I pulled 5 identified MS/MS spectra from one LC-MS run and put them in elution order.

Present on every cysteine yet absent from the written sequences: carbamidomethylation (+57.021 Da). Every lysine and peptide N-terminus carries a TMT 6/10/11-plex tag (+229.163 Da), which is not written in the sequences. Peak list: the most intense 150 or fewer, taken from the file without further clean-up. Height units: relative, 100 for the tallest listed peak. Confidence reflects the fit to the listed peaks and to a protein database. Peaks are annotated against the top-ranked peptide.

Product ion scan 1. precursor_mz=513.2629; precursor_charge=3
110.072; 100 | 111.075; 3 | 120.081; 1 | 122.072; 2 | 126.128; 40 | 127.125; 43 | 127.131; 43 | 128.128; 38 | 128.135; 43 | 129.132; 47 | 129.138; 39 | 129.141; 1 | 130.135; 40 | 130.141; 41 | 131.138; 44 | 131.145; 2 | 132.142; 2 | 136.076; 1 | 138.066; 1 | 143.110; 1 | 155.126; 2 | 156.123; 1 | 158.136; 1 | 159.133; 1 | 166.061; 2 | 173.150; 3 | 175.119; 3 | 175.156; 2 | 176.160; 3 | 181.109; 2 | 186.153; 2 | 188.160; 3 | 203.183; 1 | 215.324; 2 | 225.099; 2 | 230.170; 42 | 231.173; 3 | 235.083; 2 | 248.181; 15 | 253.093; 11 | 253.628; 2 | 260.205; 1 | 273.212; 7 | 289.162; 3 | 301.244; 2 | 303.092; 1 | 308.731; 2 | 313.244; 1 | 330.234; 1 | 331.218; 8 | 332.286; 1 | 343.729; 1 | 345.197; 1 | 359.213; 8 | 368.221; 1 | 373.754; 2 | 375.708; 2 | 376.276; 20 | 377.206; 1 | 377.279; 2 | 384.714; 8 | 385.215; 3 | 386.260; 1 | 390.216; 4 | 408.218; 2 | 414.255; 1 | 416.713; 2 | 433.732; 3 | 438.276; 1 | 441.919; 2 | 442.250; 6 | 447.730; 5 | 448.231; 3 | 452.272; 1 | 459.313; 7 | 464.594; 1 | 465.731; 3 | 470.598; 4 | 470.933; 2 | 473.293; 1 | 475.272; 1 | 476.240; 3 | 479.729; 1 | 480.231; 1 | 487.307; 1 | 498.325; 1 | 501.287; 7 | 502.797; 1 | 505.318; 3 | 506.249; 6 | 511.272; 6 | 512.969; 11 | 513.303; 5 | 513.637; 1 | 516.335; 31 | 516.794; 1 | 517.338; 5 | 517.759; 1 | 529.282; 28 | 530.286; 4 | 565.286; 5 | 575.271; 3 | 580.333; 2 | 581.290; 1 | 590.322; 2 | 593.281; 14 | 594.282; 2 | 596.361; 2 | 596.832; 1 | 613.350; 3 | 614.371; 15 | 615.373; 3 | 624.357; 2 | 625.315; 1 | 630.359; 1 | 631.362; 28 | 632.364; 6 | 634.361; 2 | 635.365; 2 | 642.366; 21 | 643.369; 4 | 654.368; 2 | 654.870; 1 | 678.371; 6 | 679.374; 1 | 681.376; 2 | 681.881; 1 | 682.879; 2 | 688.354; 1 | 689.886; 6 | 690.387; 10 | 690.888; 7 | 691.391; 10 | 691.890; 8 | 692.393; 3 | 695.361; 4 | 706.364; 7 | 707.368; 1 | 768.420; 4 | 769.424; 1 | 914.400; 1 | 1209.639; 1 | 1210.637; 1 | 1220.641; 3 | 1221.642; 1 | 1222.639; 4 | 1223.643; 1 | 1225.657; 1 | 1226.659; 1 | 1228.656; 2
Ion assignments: 110.072 -> imm(H), 111.075 -> imm(H) isotope, 126.128 -> tag reporter, 127.125 -> tag reporter, 127.131 -> tag reporter, 128.128 -> tag reporter, 128.135 -> tag reporter, 129.132 -> tag reporter, 129.138 -> tag reporter, 129.141 -> tag reporter, 130.135 -> tag reporter, 130.141 -> tag reporter, 131.138 -> tag reporter, 131.145 -> tag reporter, 132.142 -> tag reporter isotope, 230.170 -> whole tag, 231.173 -> whole tag isotope, 331.218 -> a1, 359.213 -> b1, 376.276 -> y1, 377.279 -> y1 isotope, 384.714 -> y5-CH4SO 2+, 385.215 -> y5-CH4SO 2+ isotope, 416.713 -> y5 2+, 442.250 -> b2-CH4SO, 459.313 -> y2-CH4SO, 479.729 -> b6 2+, 480.231 -> b6 2+ isotope, 506.249 -> b2, 516.335 -> y3-CH4SO, 517.338 -> y3-CH4SO isotope, 529.282 -> b3-CH4SO, 530.286 -> b3-CH4SO isotope, 565.286 -> a3, 575.271 -> b3-H2O, 580.333 -> y3, 581.290 -> y8-H2O 2+, 593.281 -> b3, 594.282 -> b3 isotope, 631.362 -> y4-CH4SO, 632.364 -> y4-CH4SO isotope, 642.366 -> b4-CH4SO, 643.369 -> b4-CH4SO isotope, 678.371 -> a4, 679.374 -> a4 isotope, 688.354 -> b4-H2O, 695.361 -> y4, 706.364 -> b4, 707.368 -> b4 isotope, 768.420 -> y5-CH4SO, 769.424 -> y5-CH4SO isotope
Peptide matches:
- EM[Oxidation]SIHDGM[Oxidation]K (confidence 0.99)
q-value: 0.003; Protein's organism: Plasmodium falciparum; Observed mass: 1536.767 Da

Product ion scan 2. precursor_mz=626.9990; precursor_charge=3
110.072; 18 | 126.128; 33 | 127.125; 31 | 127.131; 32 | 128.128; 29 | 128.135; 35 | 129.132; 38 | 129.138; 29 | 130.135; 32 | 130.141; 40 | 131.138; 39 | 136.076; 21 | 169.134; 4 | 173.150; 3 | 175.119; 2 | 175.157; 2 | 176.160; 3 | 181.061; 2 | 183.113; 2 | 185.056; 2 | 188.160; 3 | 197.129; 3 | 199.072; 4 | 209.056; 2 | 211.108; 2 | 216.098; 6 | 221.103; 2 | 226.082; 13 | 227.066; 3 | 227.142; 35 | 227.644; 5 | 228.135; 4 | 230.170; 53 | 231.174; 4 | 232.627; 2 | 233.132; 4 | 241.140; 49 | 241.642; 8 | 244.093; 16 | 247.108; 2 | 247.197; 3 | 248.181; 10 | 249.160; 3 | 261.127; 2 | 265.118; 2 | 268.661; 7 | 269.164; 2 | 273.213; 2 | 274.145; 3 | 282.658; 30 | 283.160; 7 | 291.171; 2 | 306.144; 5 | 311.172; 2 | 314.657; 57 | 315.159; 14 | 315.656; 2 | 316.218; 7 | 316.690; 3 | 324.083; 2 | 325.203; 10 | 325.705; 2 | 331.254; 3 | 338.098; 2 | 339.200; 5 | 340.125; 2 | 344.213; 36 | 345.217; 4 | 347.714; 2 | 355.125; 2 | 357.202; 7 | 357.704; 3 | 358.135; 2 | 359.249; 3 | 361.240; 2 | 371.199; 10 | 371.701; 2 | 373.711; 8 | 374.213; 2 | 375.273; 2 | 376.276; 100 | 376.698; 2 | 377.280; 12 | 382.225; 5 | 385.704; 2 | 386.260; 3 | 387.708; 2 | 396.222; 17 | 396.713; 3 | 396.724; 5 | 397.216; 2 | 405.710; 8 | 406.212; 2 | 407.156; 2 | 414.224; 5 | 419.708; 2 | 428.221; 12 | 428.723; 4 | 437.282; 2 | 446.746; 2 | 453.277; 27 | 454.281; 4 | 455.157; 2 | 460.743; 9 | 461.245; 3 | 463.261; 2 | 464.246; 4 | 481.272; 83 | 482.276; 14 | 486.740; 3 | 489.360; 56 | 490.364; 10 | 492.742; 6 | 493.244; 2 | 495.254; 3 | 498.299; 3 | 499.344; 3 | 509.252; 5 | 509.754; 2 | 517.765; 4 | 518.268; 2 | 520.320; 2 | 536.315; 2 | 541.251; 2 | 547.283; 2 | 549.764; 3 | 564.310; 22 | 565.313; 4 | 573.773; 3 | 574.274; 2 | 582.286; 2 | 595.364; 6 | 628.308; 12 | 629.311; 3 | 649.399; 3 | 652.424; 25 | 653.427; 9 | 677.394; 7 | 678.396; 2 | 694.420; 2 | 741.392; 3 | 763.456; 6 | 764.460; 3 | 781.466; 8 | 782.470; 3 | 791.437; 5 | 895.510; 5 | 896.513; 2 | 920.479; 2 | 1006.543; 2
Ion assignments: 110.072 -> imm(H), 126.128 -> tag reporter, 127.125 -> tag reporter, 127.131 -> tag reporter, 128.128 -> tag reporter, 128.135 -> tag reporter, 129.132 -> tag reporter, 129.138 -> tag reporter, 130.135 -> tag reporter, 130.141 -> tag reporter, 131.138 -> tag reporter, 136.076 -> imm(Y), 216.098 -> internal-NE-CO, 226.082 -> internal-NE-H2O, 228.135 -> internal-LN, 230.170 -> whole tag, 231.174 -> whole tag isotope, 232.627 -> b2-NH3 2+, 233.132 -> internal-M[Oxidation]L-CO, 241.140 -> b2 2+, 241.642 -> b2 2+ isotope, 244.093 -> internal-NE, 261.127 -> internal-M[Oxidation]L, 306.144 -> b3-NH3 2+, 314.657 -> b3 2+, 315.159 -> b3 2+ isotope, 316.218 -> a1, 340.125 -> internal-NEN-H2O, 344.213 -> b1, 345.217 -> b1 isotope, 358.135 -> internal-NEN, 359.249 -> y1-NH3, 371.199 -> b4 2+, 371.701 -> b4 2+ isotope, 376.276 -> y1, 377.280 -> y1 isotope, 407.156 -> internal-NEY, 419.708 -> b5-NH3 2+, 428.221 -> b5 2+, 428.723 -> b5 2+ isotope, 453.277 -> a2, 454.281 -> a2 isotope, 463.261 -> b2-H2O, 464.246 -> b2-NH3, 481.272 -> b2, 482.276 -> b2 isotope, 489.360 -> y2, 490.364 -> y2 isotope, 492.742 -> b6 2+, 493.244 -> b6 2+ isotope, 541.251 -> b7-NH3 2+, 549.764 -> b7 2+, 564.310 -> b3-CH4SO, 565.313 -> b3-CH4SO isotope, 652.424 -> y3, 653.427 -> y3 isotope, 677.394 -> b4-CH4SO, 678.396 -> b4-CH4SO isotope, 741.392 -> b4, 763.456 -> y4-H2O, 764.460 -> y4-H2O isotope, 781.466 -> y4, 782.470 -> y4 isotope, 791.437 -> b5-CH4SO, 895.510 -> y5, 896.513 -> y5 isotope, 920.479 -> b6-CH4SO, 1006.543 -> y6-H2O
Peptide matches:
- NHM[Oxidation]LNENEYIK (confidence 0.99)
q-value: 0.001; Protein's organism: Plasmodium falciparum; Observed mass: 1877.975 Da

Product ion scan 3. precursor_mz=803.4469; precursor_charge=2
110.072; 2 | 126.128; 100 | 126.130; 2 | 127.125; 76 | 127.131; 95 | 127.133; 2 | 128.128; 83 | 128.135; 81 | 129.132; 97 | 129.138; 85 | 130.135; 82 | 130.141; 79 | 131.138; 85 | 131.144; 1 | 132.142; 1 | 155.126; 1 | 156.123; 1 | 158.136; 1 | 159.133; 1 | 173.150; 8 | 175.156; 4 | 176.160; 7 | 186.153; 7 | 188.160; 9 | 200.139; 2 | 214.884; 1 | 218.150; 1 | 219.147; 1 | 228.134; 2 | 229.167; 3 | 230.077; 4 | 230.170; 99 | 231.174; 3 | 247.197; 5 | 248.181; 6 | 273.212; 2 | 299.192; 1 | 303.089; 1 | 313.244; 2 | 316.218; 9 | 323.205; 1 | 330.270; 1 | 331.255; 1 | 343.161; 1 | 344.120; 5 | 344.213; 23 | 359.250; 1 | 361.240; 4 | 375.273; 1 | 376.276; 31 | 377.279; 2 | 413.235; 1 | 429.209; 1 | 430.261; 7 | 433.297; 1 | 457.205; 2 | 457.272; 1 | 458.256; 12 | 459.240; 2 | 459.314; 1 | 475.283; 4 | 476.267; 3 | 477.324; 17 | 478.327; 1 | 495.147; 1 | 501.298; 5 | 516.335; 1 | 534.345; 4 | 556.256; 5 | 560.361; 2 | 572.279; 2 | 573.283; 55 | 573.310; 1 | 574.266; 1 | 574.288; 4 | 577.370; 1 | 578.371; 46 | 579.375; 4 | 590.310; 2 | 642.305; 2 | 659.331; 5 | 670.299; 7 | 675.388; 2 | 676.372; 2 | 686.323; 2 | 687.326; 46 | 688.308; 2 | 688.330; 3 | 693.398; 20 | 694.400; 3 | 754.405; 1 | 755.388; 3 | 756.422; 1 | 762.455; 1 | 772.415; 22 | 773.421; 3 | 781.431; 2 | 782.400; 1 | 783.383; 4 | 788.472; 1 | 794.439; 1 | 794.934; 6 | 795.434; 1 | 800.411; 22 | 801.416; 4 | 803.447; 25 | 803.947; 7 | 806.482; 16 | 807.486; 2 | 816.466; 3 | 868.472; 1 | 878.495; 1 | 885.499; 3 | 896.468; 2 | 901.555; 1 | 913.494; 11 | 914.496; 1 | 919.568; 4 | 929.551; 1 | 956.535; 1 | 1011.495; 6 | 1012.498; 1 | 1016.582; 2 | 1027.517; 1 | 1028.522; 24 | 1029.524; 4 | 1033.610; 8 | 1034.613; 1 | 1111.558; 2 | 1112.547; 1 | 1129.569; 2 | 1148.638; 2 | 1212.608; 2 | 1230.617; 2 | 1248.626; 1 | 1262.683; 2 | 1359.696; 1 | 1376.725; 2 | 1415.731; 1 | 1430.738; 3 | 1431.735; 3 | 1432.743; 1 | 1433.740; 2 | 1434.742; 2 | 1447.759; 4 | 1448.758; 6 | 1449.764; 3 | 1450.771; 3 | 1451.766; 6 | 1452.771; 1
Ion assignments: 126.128 -> tag reporter, 126.130 -> tag reporter, 127.125 -> tag reporter, 127.131 -> tag reporter, 127.133 -> tag reporter, 128.128 -> tag reporter, 128.135 -> tag reporter, 129.132 -> tag reporter, 129.138 -> tag reporter, 130.135 -> tag reporter, 130.141 -> tag reporter, 131.138 -> tag reporter, 131.144 -> tag reporter, 132.142 -> tag reporter isotope, 200.139 -> internal-NI-CO, 228.134 -> internal-NI, 230.077 -> internal-ND, 230.170 -> whole tag, 231.174 -> whole tag isotope, 316.218 -> a1, 343.161 -> internal-DNI, 344.120 -> internal-NDN, 344.213 -> b1, 359.250 -> y1-NH3, 376.276 -> y1, 377.279 -> y1 isotope, 430.261 -> a2, 457.205 -> internal-NDNI, 458.256 -> b2, 459.314 -> y2-H2O, 477.324 -> y2, 478.327 -> y2 isotope, 556.256 -> b3-NH3, 560.361 -> y3-H2O, 573.283 -> b3, 574.288 -> b3 isotope, 578.371 -> y3, 579.375 -> y3 isotope, 659.331 -> a4, 670.299 -> b4-NH3, 675.388 -> y4-H2O, 676.372 -> y4-NH3, 687.326 -> b4, 688.330 -> b4 isotope, 693.398 -> y4, 694.400 -> y4 isotope, 772.415 -> a5, 773.421 -> a5 isotope, 782.400 -> b5-H2O, 783.383 -> b5-NH3, 788.472 -> y5-H2O, 794.439 -> precursor-H2O 2+, 794.934 -> precursor-NH3 2+, 795.434 -> precursor-NH3 2+ isotope, 800.411 -> b5, 801.416 -> b5 isotope, 803.447 -> precursor 2+, 803.947 -> precursor 2+ isotope, 806.482 -> y5, 807.486 -> y5 isotope, 885.499 -> a6, 896.468 -> b6-NH3, 901.555 -> y6-H2O, 913.494 -> b6, 914.496 -> b6 isotope, 919.568 -> y6, 1011.495 -> b7-NH3, 1012.498 -> b7-NH3 isotope, 1016.582 -> y7-NH3, 1028.522 -> b7, 1029.524 -> b7 isotope, 1033.610 -> y7, 1034.613 -> y7 isotope, 1111.558 -> b8-H2O, 1112.547 -> b8-NH3, 1129.569 -> b8, 1148.638 -> y8, 1212.608 -> b9-H2O, 1230.617 -> b9, 1262.683 -> y9
Peptide matches:
- NNDNIIDTTK (confidence 0.99)
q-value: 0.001; Protein's organism: Plasmodium falciparum; Observed mass: 1604.879 Da

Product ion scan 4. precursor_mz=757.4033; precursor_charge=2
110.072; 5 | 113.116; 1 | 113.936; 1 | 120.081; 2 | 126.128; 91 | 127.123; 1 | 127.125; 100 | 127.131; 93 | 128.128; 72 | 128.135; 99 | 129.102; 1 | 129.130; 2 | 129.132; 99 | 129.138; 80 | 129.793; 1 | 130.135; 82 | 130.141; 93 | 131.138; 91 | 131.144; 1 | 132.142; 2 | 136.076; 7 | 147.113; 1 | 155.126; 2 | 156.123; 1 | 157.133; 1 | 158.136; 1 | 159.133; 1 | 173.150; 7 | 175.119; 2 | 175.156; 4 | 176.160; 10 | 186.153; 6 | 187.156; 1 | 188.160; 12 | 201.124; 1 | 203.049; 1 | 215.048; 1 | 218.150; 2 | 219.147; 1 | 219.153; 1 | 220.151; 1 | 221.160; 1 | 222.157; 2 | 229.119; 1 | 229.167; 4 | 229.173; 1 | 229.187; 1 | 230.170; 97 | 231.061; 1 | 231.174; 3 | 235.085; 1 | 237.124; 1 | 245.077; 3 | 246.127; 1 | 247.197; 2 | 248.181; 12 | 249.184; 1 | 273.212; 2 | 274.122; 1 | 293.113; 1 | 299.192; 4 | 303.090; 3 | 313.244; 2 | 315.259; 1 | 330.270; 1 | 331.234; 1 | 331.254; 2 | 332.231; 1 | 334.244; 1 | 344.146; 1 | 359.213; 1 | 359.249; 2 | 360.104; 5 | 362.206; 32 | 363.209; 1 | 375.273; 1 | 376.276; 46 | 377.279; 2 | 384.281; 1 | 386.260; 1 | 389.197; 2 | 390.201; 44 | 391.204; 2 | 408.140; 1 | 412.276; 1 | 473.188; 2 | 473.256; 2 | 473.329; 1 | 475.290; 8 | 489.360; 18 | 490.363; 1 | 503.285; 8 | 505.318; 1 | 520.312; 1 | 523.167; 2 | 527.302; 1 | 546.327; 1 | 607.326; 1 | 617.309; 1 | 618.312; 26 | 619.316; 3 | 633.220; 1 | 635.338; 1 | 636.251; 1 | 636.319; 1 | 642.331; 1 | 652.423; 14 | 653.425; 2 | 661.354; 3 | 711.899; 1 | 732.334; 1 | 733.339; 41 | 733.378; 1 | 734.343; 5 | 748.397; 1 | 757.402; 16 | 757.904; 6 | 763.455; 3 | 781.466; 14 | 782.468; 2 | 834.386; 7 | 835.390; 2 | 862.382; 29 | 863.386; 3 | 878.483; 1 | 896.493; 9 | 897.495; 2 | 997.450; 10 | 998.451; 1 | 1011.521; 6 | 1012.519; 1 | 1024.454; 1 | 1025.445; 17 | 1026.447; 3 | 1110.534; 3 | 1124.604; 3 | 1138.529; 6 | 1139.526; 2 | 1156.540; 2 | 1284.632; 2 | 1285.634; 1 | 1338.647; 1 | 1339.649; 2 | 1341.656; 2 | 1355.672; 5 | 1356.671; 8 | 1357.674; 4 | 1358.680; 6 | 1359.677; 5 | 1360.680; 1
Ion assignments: 126.128 -> tag reporter, 127.123 -> tag reporter, 127.125 -> tag reporter, 127.131 -> tag reporter, 128.128 -> tag reporter, 128.135 -> tag reporter, 129.130 -> tag reporter, 129.132 -> tag reporter, 129.138 -> tag reporter, 130.135 -> tag reporter, 130.141 -> tag reporter, 131.138 -> tag reporter, 131.144 -> tag reporter, 132.142 -> tag reporter isotope, 136.076 -> imm(Y), 201.124 -> internal-ID-CO, 229.119 -> internal-ID, 230.170 -> whole tag, 231.061 -> internal-DD, 231.174 -> whole tag isotope, 245.077 -> internal-DE, 293.113 -> internal-EY, 344.146 -> internal-IDD, 359.249 -> y1-NH3, 360.104 -> internal-DDE, 362.206 -> a1, 363.209 -> a1 isotope, 376.276 -> y1, 377.279 -> y1 isotope, 390.201 -> b1, 391.204 -> b1 isotope, 408.140 -> internal-DEY, 473.188 -> internal-IDDE, 475.290 -> a2, 489.360 -> y2, 490.363 -> y2 isotope, 503.285 -> b2, 523.167 -> internal-DDEY, 618.312 -> b3, 619.316 -> b3 isotope, 652.423 -> y3, 653.425 -> y3 isotope, 733.339 -> b4, 734.343 -> b4 isotope, 748.397 -> precursor-H2O 2+, 757.402 -> precursor 2+, 757.904 -> precursor 2+ isotope, 763.455 -> y4-H2O, 781.466 -> y4, 782.468 -> y4 isotope, 834.386 -> a5, 835.390 -> a5 isotope, 862.382 -> b5, 863.386 -> b5 isotope, 878.483 -> y5-H2O, 896.493 -> y5, 897.495 -> y5 isotope, 997.450 -> a6, 998.451 -> a6 isotope, 1011.521 -> y6, 1012.519 -> y6 isotope, 1025.445 -> b6, 1026.447 -> b6 isotope, 1110.534 -> a7, 1124.604 -> y7, 1138.529 -> b7, 1139.526 -> b7 isotope
Peptide matches:
- CIDDEYLK (confidence 0.99)
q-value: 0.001; Protein's organism: Plasmodium falciparum; Observed mass: 1512.792 Da

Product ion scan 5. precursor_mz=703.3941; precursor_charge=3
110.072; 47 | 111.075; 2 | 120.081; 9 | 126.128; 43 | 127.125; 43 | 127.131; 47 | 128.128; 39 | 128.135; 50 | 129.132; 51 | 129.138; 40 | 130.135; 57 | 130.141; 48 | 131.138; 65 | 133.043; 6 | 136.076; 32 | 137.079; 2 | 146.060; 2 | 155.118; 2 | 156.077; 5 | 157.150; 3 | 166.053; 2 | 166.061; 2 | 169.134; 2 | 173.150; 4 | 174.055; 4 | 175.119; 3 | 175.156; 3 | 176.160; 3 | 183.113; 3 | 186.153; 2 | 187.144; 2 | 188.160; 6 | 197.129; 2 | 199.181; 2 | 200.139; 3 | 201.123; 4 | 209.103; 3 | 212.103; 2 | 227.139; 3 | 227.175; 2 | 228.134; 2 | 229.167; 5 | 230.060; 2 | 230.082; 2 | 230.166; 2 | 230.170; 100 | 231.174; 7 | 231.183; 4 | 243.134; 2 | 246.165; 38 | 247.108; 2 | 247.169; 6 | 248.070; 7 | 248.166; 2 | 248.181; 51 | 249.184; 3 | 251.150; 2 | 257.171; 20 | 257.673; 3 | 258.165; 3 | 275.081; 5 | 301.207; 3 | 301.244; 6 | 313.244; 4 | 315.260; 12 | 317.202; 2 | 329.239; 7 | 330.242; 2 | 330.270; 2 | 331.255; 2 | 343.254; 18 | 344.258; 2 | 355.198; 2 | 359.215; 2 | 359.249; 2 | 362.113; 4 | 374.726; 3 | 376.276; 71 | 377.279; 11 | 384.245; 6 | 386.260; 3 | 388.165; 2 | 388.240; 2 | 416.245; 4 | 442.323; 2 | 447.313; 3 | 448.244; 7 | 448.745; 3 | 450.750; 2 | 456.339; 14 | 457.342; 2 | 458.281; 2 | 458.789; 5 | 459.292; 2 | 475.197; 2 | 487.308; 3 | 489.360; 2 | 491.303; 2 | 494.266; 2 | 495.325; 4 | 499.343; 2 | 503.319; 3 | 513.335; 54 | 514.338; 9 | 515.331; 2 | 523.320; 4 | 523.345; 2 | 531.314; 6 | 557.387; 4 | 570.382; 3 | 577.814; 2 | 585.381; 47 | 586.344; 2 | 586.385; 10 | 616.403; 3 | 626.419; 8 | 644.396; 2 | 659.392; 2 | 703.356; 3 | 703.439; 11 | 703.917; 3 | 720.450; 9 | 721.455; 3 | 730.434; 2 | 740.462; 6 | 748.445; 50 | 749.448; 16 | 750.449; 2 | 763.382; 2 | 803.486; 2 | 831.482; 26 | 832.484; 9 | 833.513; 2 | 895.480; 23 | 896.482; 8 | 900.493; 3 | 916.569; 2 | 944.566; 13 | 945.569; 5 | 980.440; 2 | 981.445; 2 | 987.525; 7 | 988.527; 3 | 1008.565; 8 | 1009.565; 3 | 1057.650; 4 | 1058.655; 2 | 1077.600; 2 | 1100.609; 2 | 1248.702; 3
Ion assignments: 110.072 -> imm(H), 111.075 -> imm(H) isotope, 126.128 -> tag reporter, 127.125 -> tag reporter, 127.131 -> tag reporter, 128.128 -> tag reporter, 128.135 -> tag reporter, 129.132 -> tag reporter, 129.138 -> tag reporter, 130.135 -> tag reporter, 130.141 -> tag reporter, 131.138 -> tag reporter, 133.043 -> imm(C(cam)), 136.076 -> imm(Y), 137.079 -> imm(Y) isotope, 183.113 -> internal-LS-H2O, 199.181 -> internal-LL-CO, 200.139 -> internal-NI-CO, 201.123 -> internal-LS, 227.175 -> internal-LL, 228.134 -> internal-NI, 230.060 -> internal-SC-H2O, 230.170 -> whole tag, 231.174 -> whole tag isotope, 243.134 -> internal-LE, 248.070 -> internal-SC, 251.150 -> internal-IH, 257.171 -> y2 2+, 257.673 -> y2 2+ isotope, 275.081 -> internal-CN, 315.260 -> a1, 343.254 -> b1, 344.258 -> b1 isotope, 359.249 -> y1-NH3, 362.113 -> internal-SCN, 376.276 -> y1, 377.279 -> y1 isotope, 388.165 -> internal-CNI, 450.750 -> y5 2+, 456.339 -> b2, 457.342 -> b2 isotope, 475.197 -> internal-LSCN, 494.266 -> y6 2+, 495.325 -> y2-H2O, 513.335 -> y2, 514.338 -> y2 isotope, 557.387 -> a3, 585.381 -> b3, 586.385 -> b3 isotope, 626.419 -> y3, 720.450 -> a4, 721.455 -> a4 isotope, 730.434 -> b4-H2O, 740.462 -> y4, 748.445 -> b4, 749.448 -> b4 isotope, 750.449 -> b4 2nd isotope, 831.482 -> b5-CH4SO, 832.484 -> b5-CH4SO isotope, 895.480 -> b5, 896.482 -> b5 isotope, 900.493 -> y5, 944.566 -> b6-CH4SO, 945.569 -> b6-CH4SO isotope, 987.525 -> y6, 988.527 -> y6 isotope, 1008.565 -> b6, 1009.565 -> b6 isotope, 1057.650 -> b7-CH4SO, 1058.655 -> b7-CH4SO isotope, 1100.609 -> y7
Peptide matches:
- ILEYM[Oxidation]LLSCNIHK (confidence 0.99)
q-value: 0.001; Protein's organism: Plasmodium falciparum; Observed mass: 2107.160 Da

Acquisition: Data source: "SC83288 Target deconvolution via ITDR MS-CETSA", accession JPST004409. Organism of origin: Plasmodium falciparum. The sample: run type: fraction series; material: live cells; treatment: SC83288 dose series and vehicle (DMSO); thermal challenge temperature: 37 °C; TMT channels: 10-point SC83288 concentration range and DMSO; fraction: 8. The protease here was trypsin. Recorded with HCD fragmentation (instrument: Q Exactive).